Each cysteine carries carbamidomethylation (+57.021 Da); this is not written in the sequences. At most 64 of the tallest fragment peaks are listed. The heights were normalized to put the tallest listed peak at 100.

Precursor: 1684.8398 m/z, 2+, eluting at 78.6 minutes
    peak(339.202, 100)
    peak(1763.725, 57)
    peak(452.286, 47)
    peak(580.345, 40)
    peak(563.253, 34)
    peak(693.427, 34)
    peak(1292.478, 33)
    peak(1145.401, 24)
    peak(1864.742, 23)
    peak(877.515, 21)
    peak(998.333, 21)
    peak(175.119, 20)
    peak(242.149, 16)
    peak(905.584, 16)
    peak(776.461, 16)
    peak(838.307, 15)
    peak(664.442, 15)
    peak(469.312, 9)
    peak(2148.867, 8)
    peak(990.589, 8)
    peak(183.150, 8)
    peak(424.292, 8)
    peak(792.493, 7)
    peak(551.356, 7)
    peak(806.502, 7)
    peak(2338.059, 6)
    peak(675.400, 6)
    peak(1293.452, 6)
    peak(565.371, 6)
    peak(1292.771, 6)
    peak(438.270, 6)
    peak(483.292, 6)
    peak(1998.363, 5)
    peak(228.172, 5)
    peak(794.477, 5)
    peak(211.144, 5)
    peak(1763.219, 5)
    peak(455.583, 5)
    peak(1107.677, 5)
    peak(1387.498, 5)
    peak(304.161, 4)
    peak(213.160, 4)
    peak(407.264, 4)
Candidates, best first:
1. LVPLQIQLTTLGNLTPSSTVFFCCDMQER 99%
Formula: C147H238N38O46S3 | Source protein: Isochorismatase domain-containing protein 1 (ISOC1, Q96CN7) | Species: Homo sapiens | Neutral mass: 3367.665 Da | Order taken from the database: L1-V2, P3-Q5, L11-L14, P16-V20, C24-D25, M26-Q27
Peaks accounted for:
y1 175.119
y2 304.161
y4 563.253
y6 838.307
y7 998.333
y8 1145.401
y9 1292.478
y14 1763.725
y15 1864.742
b2 213.160
b5 551.356
b6 664.442
b7 792.493
b8 905.584
b10 1107.677
internal PL-CO 183.150
internal PL 211.144
internal LQ 242.149
internal PLQ 339.202
internal VPLQ 438.270
internal PLQI 452.286
internal LQIQ 483.292
internal PLQIQ 580.345
internal PLQIQL 693.427

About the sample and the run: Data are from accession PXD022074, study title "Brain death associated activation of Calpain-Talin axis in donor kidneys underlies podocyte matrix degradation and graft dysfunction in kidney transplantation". The biological source of the sample is Homo sapiens. Recorded for this sample: run type: fraction series; material: kidney cortex biopsy, pooled; fraction: gel slice 17. Enzyme used for proteolysis: trypsin. Mass spectrometer used: Q Exactive HF.